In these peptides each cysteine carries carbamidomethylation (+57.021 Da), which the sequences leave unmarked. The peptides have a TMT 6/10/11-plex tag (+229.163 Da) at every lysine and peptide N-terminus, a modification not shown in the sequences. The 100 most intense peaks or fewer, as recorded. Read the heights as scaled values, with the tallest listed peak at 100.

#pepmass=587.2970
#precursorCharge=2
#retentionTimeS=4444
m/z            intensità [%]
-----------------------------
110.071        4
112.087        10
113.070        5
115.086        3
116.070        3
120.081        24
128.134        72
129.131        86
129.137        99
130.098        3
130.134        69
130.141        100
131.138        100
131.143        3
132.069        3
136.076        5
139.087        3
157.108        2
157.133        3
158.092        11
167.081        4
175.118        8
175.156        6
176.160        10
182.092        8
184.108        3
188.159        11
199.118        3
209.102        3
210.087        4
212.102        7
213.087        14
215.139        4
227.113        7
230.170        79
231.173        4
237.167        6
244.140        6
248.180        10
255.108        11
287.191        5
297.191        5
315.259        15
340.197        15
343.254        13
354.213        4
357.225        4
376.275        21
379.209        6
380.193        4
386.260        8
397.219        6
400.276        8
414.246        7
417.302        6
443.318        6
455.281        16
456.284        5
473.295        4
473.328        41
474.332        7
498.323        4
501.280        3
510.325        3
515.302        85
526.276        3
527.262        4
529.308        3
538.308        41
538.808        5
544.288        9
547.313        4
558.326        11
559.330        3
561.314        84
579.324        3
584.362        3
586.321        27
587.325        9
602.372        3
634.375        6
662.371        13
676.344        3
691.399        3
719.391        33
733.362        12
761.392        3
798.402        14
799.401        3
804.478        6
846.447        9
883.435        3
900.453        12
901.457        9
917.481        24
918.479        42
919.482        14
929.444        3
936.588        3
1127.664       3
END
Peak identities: 130.141 (reporter) | 131.138 (reporter) | 129.137 (reporter) | 129.131 (reporter) | 515.302 (b3) | 561.314 (y5-H3PO4) | 230.170 (intact tag) | 128.134 (reporter) | 130.134 (reporter) | 538.308 (precursor-H3PO4(2+)) | 719.391 (b5) | 120.081 (Imm-F) | 315.259 (a1) | 662.371 (b4) | 343.254 (b1) | 733.362 (y7-H3PO4) | 158.092 (y1-NH3) | 112.087 (Imm-R-NH3) | 175.118 (y1) | 400.276 (b2) | 414.246 (y4-H3PO4) | 634.375 (a4) | 244.140 (y2-H3PO4) | 538.808 (precursor-H3PO4(2+) 13C) | 357.225 (y3-H3PO4) | 231.173 (intact tag 13C) | 676.344 (y6-H3PO4) | 691.399 (a5) | 131.143 (reporter) | 157.108 (y1-H2O)
Peptide call: LGDFGLS[Phospho]R (prob. 99%)
Theoretical neutral mass: 1172.5794 Da; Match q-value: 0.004; Stretches of unproven order: L6-S7

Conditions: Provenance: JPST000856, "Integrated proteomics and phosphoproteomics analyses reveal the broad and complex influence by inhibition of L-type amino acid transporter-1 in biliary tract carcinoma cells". The sample was prepared from Homo sapiens. Digestion: trypsin. These spectra were measured on Q Exactive.